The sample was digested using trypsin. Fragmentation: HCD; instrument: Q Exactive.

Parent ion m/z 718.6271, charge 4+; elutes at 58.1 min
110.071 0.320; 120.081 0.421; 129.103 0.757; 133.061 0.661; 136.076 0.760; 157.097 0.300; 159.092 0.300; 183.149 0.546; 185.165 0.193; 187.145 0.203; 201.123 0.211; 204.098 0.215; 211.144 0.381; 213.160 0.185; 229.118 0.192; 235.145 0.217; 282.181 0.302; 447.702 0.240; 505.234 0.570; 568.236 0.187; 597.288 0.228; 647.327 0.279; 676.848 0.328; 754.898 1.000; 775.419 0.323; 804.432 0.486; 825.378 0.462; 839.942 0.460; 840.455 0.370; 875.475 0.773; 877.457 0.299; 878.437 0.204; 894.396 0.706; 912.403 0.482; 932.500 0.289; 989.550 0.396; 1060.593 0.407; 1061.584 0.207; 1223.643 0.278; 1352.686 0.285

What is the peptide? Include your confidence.
LSDHDTGVSPLAAVGVEYALTKNWATR
Probability: 99%

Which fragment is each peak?
110.071	imm(H)
129.103	internal-GV-CO
136.076	imm(Y)
157.097	internal-GV
159.092	imm(W)
183.149	internal-PL-CO
201.123	b2
211.144	internal-PL
229.118	internal-VE
282.181	internal-PLA
447.702	b9-H2O^2+
505.234	b10^2+
568.236	b5
597.288	b12^2+
647.327	y5
676.848	y11^2+
754.898	y13^2+
775.419	y6
804.432	y14^2+
825.378	b8
839.942	y15^2+
875.475	y16^2+
894.396	b9-H2O
912.403	b9
989.550	y8
1060.593	y9
1223.643	y10
1352.686	y11

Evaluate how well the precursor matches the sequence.
A theoretical m/z of 718.6213 puts the error at +8.0 ppm.

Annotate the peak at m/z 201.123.
The ion observed at m/z 201.123 is b2. It represents the first 2 residues (LS), charge 1+.

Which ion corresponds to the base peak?
Peak m/z 754.898 -> y13^2+: the last 13 residues (GVEYALTKNWATR), charge 2+.